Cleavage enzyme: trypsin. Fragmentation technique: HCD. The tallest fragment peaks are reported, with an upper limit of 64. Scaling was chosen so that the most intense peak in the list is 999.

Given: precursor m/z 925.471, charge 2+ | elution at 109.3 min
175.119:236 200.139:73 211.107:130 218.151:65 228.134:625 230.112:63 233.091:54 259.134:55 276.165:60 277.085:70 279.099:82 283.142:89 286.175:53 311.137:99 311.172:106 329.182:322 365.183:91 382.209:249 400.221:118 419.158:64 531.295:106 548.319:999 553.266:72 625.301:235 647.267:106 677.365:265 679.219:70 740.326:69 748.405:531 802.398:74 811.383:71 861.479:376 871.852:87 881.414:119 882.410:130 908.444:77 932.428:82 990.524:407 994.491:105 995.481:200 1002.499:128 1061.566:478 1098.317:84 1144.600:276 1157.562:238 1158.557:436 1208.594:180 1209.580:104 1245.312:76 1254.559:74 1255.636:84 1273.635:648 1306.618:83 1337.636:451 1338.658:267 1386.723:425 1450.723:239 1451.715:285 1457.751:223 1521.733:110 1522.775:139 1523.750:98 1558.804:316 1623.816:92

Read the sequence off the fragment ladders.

Precursor (2+) at m/z 925.471: neutral mass 1848.927 Da.

The y series goes from the C-terminus, and its starting value is water plus a proton (19.018):
y1 175.119: +156.101 = R
y(n) 548.319: +373.200 = an unread stretch
y(n) 677.365: +129.046 = E
y(n) 748.405: +71.040 = A
y(n) 861.479: +113.074 = L/I
y(n) 990.524: +129.045 = E
y(n) 1061.566: +71.042 = A
y(n) 1208.594: +147.028 = M(+15.99)
y(n) 1337.636: +129.042 = E
y(n) 1450.723: +113.087 = L/I
Last y -> MH+ (whole peptide): 399.21 = an unread stretch

Reading from the N-terminal end, the b series starts at a proton (1.007):
b2 228.134: +227.127 = a gap (could be A + R, or L/I + N, or Q + V, in either order)
b3 329.182: +101.048 = T
b4 400.221: +71.039 = A

Together the steps give <227.127>TALEM[Oxidation]AELAE<373.200>R, with each open stretch written as its mass. Read L as L or I.

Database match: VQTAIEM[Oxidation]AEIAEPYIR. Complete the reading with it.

227.127 = VQ (calculated 227.127)
373.200 = PYI (calculated 373.200)
Peptide mass: 1848.929 Da (calculated).

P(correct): 0.99
Fragment assignments:
m/z 175.119: y1
m/z 200.139: a2
m/z 211.107: b2-NH3
m/z 228.134: b2
m/z 230.112: int. QT
m/z 277.085: int. EM[Oxidation]
m/z 286.175: int. TAI
m/z 311.172: b3-H2O
m/z 329.182: b3
m/z 382.209: b4-H2O
m/z 400.221: b4
m/z 531.295: y9 2+
m/z 548.319: y4
m/z 677.365: y5
m/z 748.405: y6
m/z 861.479: y7
m/z 990.524: y8
m/z 1061.566: y9
m/z 1144.600: y10-CH4SO
m/z 1208.594: y10
m/z 1273.635: y11-CH4SO
m/z 1337.636: y11
m/z 1386.723: y12-CH4SO
m/z 1450.723: y12
m/z 1451.715: y12 iso1
m/z 1521.733: y13
m/z 1558.804: y14-CH4SO